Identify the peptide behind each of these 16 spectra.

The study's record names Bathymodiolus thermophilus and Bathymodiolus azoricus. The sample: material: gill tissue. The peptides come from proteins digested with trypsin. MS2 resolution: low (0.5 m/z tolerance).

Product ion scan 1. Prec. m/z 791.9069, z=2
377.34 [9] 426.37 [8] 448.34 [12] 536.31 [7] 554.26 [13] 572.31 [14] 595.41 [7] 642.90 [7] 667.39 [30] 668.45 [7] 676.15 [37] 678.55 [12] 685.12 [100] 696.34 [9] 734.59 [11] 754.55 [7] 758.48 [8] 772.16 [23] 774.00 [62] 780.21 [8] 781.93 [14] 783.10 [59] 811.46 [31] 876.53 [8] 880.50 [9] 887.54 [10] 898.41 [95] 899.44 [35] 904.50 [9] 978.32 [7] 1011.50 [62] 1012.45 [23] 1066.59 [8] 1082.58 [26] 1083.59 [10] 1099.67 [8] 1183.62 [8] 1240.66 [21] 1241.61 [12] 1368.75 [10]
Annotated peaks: {"y3": 377.34, "y4": 448.34, "b6-H2O": 554.26, "b6": 572.31, "y5": 595.41, "b7-H2O": 667.39, "y13++": 685.12, "y6": 696.34, "b8-H2O": 754.55, "parent-H2O++": 783.10, "y7": 811.46, "y8-H2O": 880.50, "b9": 887.54, "y8": 898.41, "y8 isotope": 899.44, "y9": 1011.50, "y9 isotope": 1012.45, "y10": 1082.58, "y10 isotope": 1083.59, "y11": 1183.62, "y12": 1240.66, "y12 isotope": 1241.61, "y13": 1368.75}
Shortlist:
  TIQGTAISDTFATTR [near certain]

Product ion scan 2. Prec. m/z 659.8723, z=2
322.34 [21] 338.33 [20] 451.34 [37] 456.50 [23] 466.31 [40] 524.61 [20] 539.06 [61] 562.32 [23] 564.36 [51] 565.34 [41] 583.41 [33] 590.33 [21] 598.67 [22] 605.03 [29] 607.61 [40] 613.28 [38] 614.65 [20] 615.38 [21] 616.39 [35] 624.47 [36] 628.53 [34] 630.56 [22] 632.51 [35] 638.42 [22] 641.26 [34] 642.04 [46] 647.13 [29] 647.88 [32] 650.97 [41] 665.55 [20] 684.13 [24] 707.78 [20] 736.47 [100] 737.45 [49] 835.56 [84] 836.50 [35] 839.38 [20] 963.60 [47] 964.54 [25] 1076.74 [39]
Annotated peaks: {"y2": 322.34, "b3-H2O": 338.33, "y3": 451.34, "b5-H2O": 466.31, "y10++": 539.06, "y4": 564.36, "b6": 583.41, "parent-H2O++": 650.97, "y5": 665.55, "y6": 736.47, "y6 isotope": 737.45, "y7": 835.56, "y7 isotope": 836.50, "y9": 963.60, "y9 isotope": 964.54, "y10": 1076.74}
Shortlist:
  EILGAVATLEFR [near certain]

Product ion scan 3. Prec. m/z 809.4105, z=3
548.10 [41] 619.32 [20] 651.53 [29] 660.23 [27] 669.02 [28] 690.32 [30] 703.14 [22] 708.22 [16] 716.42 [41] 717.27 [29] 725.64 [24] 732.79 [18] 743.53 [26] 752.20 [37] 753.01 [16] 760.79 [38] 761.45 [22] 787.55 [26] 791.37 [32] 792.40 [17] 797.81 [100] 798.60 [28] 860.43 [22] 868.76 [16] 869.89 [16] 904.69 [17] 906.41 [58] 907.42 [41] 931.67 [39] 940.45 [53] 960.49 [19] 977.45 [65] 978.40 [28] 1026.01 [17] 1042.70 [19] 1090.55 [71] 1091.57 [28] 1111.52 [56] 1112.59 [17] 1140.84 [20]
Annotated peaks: {"y5": 548.10, "y6": 619.32, "b12++": 669.02, "y7": 690.32, "b13-H2O++": 716.42, "b13++": 725.64, "b14++ or b22+++": 760.79, "b17++": 904.69, "y9": 906.41, "y9 isotope": 907.42, "b18++": 940.45, "y10": 977.45, "y10 isotope": 978.40, "y20++": 1042.70, "y11": 1090.55, "y11 isotope": 1091.57, "b22++ or y22-H2O++": 1140.84}
Shortlist:
  QTIAHNDDKVTIIATDAAGNETK [very likely]

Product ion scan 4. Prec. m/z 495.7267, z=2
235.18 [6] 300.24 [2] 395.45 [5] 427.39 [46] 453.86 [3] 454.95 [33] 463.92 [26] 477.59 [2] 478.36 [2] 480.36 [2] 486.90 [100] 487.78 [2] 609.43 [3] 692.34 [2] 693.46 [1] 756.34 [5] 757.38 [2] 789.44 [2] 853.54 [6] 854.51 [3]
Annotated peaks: {"b2": 235.18, "y7++": 427.39, "y4": 480.36, "parent-H2O++": 486.90, "y5": 609.43, "y6": 756.34, "y6 isotope": 757.38, "y7": 853.54, "y7 isotope": 854.51}
Shortlist:
  HPM(+15.99)ETGFR [near certain]

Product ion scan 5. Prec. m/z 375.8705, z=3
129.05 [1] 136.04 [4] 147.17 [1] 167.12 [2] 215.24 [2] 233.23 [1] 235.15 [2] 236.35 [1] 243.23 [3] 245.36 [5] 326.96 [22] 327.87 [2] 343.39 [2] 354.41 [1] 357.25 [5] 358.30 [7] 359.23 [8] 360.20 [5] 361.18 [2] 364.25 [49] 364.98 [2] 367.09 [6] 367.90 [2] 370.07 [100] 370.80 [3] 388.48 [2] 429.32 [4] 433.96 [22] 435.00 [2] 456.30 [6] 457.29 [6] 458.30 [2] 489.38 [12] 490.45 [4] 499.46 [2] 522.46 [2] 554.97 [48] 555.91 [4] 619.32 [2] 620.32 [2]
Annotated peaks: {"imm(Y)": 136.04, "y5++": 326.96, "y3": 388.48, "y7++": 433.96, "y4": 489.38, "y8++": 499.46}
Shortlist:
  QMDVYTIKK [near certain]

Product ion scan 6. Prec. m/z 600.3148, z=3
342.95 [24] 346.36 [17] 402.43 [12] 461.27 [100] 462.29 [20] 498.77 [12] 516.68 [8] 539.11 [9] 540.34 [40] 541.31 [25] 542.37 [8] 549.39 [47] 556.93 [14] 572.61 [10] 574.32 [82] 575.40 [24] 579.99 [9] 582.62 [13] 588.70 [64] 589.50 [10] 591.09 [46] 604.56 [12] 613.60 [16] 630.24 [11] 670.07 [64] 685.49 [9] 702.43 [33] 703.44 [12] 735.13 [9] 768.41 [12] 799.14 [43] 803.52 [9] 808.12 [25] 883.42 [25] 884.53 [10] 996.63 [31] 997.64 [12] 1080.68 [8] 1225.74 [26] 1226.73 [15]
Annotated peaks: {"y3": 346.36, "y7++": 402.43, "y4": 461.27, "y4 isotope": 462.29, "b10++": 498.77, "y9++": 516.68, "b11-H2O++": 540.34, "b11++": 549.39, "y5": 574.32, "y5 isotope": 575.40, "b12-H2O++": 604.56, "b12++": 613.60, "y11++": 630.24, "b13++": 670.07, "y6-NH3": 685.49, "y6": 702.43, "y6 isotope": 703.44, "y13-H2O++": 735.13, "b8": 768.41, "y15-H2O++": 799.14, "y7": 803.52, "y15++": 808.12, "b9": 883.42, "b9 isotope": 884.53, "b10": 996.63, "b10 isotope": 997.64, "b12": 1225.74, "b12 isotope": 1226.73}
Shortlist:
  LAGADLNLDLTQIDNGR [near certain]

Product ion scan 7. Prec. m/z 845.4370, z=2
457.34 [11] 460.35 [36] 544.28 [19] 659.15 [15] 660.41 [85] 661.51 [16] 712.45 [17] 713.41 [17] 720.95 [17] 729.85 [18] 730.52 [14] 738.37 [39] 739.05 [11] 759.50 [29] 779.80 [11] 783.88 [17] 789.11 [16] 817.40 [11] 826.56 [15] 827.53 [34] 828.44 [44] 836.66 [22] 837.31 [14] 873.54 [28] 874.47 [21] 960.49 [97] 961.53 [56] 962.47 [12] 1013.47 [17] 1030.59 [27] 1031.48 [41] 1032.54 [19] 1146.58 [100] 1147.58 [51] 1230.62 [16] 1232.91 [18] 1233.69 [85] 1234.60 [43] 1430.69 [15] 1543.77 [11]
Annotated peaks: {"b4": 457.34, "y4": 460.35, "b5": 544.28, "y6": 660.41, "y6 isotope": 661.51, "b7-NH3": 712.45, "y14++": 738.37, "y7": 759.50, "y15++": 789.11, "parent-H2O++": 836.66, "y8": 874.47, "y9": 961.53, "y9 isotope": 962.47, "b10-NH3": 1013.47, "b10": 1030.59, "y10": 1032.54, "y11": 1146.58, "y11 isotope": 1147.58, "b12": 1230.62, "y12": 1233.69, "y12 isotope": 1234.60, "b14": 1430.69, "b15": 1543.77}
Shortlist:
  ITNQSNASDVSIAEIK [near certain]

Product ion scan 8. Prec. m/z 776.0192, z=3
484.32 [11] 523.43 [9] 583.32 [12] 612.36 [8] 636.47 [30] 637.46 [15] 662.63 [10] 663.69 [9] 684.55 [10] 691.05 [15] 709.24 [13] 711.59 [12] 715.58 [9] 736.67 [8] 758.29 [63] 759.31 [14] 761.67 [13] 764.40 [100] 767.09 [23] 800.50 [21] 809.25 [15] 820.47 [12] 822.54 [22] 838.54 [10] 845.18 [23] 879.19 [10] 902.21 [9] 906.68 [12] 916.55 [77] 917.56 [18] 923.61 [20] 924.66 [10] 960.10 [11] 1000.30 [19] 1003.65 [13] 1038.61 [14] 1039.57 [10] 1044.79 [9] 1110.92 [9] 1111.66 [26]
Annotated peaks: {"b5": 484.32, "b6": 583.32, "y7": 709.24, "b15-H2O++": 800.50, "b16++": 845.18, "b17++": 902.21, "b9": 923.61, "b9 isotope": 924.66, "b10": 1038.61, "b10 isotope": 1039.57}
Shortlist:
  APMAIVQLVDFDSTEANDSTDS [very likely]

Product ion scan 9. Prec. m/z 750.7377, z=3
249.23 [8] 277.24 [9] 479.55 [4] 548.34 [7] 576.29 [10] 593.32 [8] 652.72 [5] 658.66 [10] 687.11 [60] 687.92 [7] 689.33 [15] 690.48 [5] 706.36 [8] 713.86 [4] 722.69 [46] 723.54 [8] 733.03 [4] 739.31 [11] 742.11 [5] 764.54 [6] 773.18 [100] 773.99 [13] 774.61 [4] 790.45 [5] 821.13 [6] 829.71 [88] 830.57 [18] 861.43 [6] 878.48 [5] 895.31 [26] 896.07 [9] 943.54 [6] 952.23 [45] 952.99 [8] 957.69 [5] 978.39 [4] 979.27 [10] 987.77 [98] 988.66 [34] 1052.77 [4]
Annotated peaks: {"a2": 249.23, "b2": 277.24, "y8++": 479.55, "b5-NH3": 576.29, "b5": 593.32, "y11++": 658.66, "y12++": 687.11, "b6-NH3": 689.33, "b6-NH3 isotope": 690.48, "b6": 706.36, "y13++": 722.69, "y14++": 773.18, "b7-NH3": 790.45, "y15++": 829.71, "b8-NH3": 861.43, "b8": 878.48, "y16++": 895.31, "y17++": 952.23, "y8": 957.69, "y18++": 987.77}
Shortlist:
  YLANMLTAGNDEPIIFALKR [very likely]

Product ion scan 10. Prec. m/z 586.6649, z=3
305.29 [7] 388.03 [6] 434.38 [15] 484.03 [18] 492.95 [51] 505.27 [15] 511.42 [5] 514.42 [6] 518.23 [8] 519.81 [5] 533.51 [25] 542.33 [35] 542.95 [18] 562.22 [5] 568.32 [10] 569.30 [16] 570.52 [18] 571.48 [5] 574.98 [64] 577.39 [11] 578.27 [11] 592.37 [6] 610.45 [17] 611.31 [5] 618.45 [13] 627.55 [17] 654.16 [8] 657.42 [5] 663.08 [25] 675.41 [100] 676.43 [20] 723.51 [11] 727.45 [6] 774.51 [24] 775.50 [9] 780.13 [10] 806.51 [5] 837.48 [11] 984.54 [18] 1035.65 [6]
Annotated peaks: {"y3": 305.29, "y8++": 388.03, "y4": 434.38, "b9-H2O++": 484.03, "b9++": 492.95, "y5": 505.27, "b5": 511.42, "y10++": 518.23, "b10-H2O++": 533.51, "b10++": 542.33, "y11++": 574.98, "b6-H2O": 592.37, "b6": 610.45, "b6 isotope": 611.31, "y6": 618.45, "b12++": 627.55, "b13-H2O++": 654.16, "y7-H2O": 657.42, "b13++": 663.08, "y7": 675.41, "y7 isotope": 676.43, "b7": 723.51, "b14++": 727.45, "y8": 774.51, "y8 isotope": 775.50, "y15++": 780.13, "b8": 837.48, "b9": 984.54, "y10": 1035.65}
Shortlist:
  QAPLTVINFVGLAEGTK [near certain]

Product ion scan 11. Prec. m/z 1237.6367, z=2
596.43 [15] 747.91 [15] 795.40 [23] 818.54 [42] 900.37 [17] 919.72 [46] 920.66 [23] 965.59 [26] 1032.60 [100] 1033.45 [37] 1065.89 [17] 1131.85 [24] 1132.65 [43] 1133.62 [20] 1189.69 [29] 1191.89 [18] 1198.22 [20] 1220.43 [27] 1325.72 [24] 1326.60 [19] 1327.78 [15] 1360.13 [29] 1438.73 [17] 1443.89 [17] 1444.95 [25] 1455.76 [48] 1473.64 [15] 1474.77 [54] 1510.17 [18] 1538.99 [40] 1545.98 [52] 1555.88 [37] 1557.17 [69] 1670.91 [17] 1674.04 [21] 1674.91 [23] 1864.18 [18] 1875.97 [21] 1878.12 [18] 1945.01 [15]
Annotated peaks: {"y9": 818.54, "y10": 919.72, "y10 isotope": 920.66, "y11": 1032.60, "y11 isotope": 1033.45, "y12": 1131.85, "b13-H2O": 1325.72, "b13-H2O isotope": 1326.60, "y15": 1473.64, "b15-NH3": 1538.99, "b15": 1555.88, "y17": 1674.04, "y17 isotope": 1674.91, "y19": 1875.97}
Shortlist:
  VTPTTVTTEADNIVITATDAAGNAK [very likely]

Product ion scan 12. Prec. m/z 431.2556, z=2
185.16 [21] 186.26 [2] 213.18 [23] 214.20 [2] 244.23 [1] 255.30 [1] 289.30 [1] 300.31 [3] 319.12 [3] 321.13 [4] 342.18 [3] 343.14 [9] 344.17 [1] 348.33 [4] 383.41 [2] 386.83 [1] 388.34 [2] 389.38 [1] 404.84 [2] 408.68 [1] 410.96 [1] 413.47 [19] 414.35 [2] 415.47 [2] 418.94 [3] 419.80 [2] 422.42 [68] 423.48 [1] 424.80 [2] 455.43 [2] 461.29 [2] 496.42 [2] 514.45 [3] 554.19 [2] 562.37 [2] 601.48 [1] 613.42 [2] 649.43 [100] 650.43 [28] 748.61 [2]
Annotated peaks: {"a2": 185.16, "b2": 213.18, "b3": 300.31, "y3": 348.33, "parent-H2O++": 422.42, "y4": 461.29, "b5": 514.45, "y5": 562.37, "y6": 649.43, "y6 isotope": 650.43, "y7": 748.61}
Shortlist:
  LVSTISNK [near certain]

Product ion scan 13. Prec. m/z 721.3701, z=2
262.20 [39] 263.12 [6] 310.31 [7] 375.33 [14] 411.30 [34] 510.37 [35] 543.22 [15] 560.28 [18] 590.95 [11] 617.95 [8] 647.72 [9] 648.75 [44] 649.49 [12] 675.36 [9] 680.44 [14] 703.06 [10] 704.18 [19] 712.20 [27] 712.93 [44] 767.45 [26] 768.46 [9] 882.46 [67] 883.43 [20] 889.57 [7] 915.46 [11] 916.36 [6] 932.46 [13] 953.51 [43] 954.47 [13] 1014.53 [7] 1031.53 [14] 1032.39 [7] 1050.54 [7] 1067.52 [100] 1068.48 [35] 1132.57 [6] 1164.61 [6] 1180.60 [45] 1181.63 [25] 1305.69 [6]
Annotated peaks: {"b2": 262.20, "y2": 310.31, "b3 or y7-H2O++": 375.33, "y3": 411.30, "y4": 510.37, "b5-NH3": 543.22, "b5": 560.28, "y11++": 590.95, "y12++": 647.72, "b6": 675.36, "y6": 680.44, "parent-H2O++": 712.20, "y7": 767.45, "y7 isotope": 768.46, "y8": 882.46, "y8 isotope": 883.43, "b9-NH3": 915.46, "b9-NH3 isotope": 916.36, "b9": 932.46, "y9": 953.51, "y9 isotope": 954.47, "b10-NH3": 1014.53, "b10": 1031.53, "b10 isotope": 1032.39, "y10-NH3": 1050.54, "y10": 1067.52, "y10 isotope": 1068.48, "b11": 1132.57, "y11": 1180.60, "y11 isotope": 1181.63}
Shortlist:
  FNINADSGIVTYK [near certain]

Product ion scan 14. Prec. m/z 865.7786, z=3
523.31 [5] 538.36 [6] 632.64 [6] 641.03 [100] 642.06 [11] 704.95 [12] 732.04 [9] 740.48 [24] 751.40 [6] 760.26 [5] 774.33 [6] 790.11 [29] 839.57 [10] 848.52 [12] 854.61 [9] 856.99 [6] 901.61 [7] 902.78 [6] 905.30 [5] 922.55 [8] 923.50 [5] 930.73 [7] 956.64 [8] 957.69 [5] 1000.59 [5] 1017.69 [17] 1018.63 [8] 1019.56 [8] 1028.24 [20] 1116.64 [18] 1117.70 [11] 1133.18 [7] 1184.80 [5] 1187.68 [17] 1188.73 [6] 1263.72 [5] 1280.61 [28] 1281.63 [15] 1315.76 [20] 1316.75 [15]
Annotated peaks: {"b5-H2O": 523.31, "y4": 538.36, "y10++": 641.03, "y11++": 704.95, "y12++": 740.48, "y13++": 790.11, "y14++": 839.57, "y7": 922.55, "y7 isotope": 923.50, "b17-H2O++": 956.64, "b9-NH3": 1000.59, "b9": 1017.69, "b9 isotope": 1018.63, "y17++": 1028.24, "b10": 1116.64, "b10 isotope": 1117.70, "b11": 1187.68, "b11 isotope": 1188.73, "y10-NH3": 1263.72, "y10": 1280.61, "y10 isotope": 1281.63, "b12": 1315.76, "b12 isotope": 1316.75}
Shortlist:
  EALNIFTEVVAQPNFQQQYLSR [very likely]

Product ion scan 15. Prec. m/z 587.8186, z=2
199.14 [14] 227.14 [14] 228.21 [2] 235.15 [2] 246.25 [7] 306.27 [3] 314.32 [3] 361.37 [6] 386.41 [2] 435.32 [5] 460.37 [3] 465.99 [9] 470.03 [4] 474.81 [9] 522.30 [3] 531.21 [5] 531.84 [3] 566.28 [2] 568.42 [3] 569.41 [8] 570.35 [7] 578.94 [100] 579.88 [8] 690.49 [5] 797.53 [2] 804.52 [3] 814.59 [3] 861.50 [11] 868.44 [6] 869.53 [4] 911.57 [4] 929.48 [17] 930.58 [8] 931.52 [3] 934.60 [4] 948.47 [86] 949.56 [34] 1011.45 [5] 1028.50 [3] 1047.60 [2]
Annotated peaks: {"a2": 199.14, "b2": 227.14, "y2": 246.25, "b3": 314.32, "y3": 361.37, "y4": 460.37, "y9-H2O++": 465.99, "y9++": 474.81, "b6-H2O": 568.42, "b6-NH3": 569.41, "parent-H2O++": 578.94, "y6": 690.49, "b8-NH3": 797.53, "y7": 804.52, "b8": 814.59, "y8": 861.50, "b9-H2O": 911.57, "b9": 929.48, "b9 isotope": 930.58, "y9": 948.47, "y9 isotope": 949.56, "b10": 1028.50}
Shortlist:
  LLSGNTEVDVK [near certain]

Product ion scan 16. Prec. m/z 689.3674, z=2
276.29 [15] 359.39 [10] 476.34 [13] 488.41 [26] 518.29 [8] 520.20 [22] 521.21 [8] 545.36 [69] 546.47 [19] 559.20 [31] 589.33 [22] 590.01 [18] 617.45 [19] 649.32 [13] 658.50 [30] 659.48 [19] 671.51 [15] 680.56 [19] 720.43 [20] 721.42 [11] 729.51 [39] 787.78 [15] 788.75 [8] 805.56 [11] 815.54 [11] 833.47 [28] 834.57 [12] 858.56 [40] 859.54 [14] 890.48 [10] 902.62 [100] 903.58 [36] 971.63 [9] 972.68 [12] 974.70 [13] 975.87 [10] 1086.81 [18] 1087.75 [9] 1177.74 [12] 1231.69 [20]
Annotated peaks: {"y3": 359.39, "y4": 488.41, "b5": 520.20, "b5 isotope": 521.21, "y5": 545.36, "y5 isotope": 546.47, "y11++": 617.45, "b6": 649.32, "y6": 658.50, "parent-H2O++": 680.56, "b7": 720.43, "b7 isotope": 721.42, "y7": 729.51, "b8-H2O": 815.54, "b8": 833.47, "b8 isotope": 834.57, "y8": 858.56, "y8 isotope": 859.54, "b9": 890.48, "y9": 971.63, "y10": 1086.81, "y10 isotope": 1087.75, "b12": 1231.69}
Shortlist:
  SGFDLEAIGEIVK [near certain]